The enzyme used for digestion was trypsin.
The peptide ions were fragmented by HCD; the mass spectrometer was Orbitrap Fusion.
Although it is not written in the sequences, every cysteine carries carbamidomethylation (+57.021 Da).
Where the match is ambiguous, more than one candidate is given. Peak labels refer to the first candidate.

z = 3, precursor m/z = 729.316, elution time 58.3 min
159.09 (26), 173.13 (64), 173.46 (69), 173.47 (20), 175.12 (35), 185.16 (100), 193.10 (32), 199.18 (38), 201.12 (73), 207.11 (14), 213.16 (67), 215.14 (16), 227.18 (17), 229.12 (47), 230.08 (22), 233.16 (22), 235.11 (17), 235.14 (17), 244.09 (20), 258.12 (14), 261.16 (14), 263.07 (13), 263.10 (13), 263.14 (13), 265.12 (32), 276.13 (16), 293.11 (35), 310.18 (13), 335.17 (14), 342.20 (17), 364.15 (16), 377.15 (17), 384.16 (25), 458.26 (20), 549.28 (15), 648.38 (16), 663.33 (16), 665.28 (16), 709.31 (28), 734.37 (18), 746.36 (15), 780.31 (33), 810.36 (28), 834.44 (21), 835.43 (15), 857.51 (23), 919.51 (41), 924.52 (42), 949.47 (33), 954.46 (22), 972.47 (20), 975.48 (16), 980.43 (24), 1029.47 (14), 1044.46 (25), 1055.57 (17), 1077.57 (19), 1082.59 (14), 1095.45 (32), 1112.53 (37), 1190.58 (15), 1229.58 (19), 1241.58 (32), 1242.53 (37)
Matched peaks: 175.12 y1, 549.28 y4, 709.31 y5, 810.36 y6, 1044.46 y8, 201.12 b2, 746.36 y6-CH4SO, 173.13 a2, 159.09 immonium W
Call: TVAWYDNEYSFTCQM[Oxidation]VR, probability 90%
Monoisotopic mass: 2184.9245 Da; Explained intensity: 18%; Backbone bonds with an ion: 6 of 16; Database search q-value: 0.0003